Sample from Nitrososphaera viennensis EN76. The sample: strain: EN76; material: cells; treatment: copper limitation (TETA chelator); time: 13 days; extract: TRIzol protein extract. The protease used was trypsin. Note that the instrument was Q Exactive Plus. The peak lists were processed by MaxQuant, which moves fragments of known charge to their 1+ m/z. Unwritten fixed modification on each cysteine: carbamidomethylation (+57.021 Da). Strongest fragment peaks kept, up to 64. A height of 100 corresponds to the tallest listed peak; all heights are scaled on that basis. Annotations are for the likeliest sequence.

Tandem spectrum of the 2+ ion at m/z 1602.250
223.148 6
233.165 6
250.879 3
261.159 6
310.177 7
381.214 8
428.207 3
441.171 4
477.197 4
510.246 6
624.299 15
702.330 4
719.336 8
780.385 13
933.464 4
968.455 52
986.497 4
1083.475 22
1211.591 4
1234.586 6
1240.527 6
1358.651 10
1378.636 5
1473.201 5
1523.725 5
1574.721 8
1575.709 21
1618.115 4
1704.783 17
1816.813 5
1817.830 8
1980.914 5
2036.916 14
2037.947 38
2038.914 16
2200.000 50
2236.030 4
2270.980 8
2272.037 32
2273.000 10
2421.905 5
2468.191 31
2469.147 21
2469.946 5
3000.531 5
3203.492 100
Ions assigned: y_2 at 310.177, y_3 at 381.214, y_5 at 624.299, y_7 at 780.385, y_9 at 968.455, y_10 at 1083.475, y_11 at 1211.591, y_12 at 1358.651, y_14 at 1574.721, y_16 at 1816.813, y_18 at 2036.916, y_19 at 2200.000, b_2 at 261.159, b_10 at 933.464, b_21 at 2236.030, b_8-18 at 719.336, b_11-18 at 986.497, a_2 at 233.165, prec at 3203.492, y_16+i at 1817.830
Ranking: {"FISTGSGSPVAYGYLESEFKDGMGVNEAYK": "90%"}
PTMs: none
Calculated mass: 3202.4805 Da
Matched intensity: 56%
Protein match: Proteasome subunit beta (psmB2, A0A060HI51)
Protein's organism: Nitrososphaera viennensis
Neutral mass: 3202.485 Da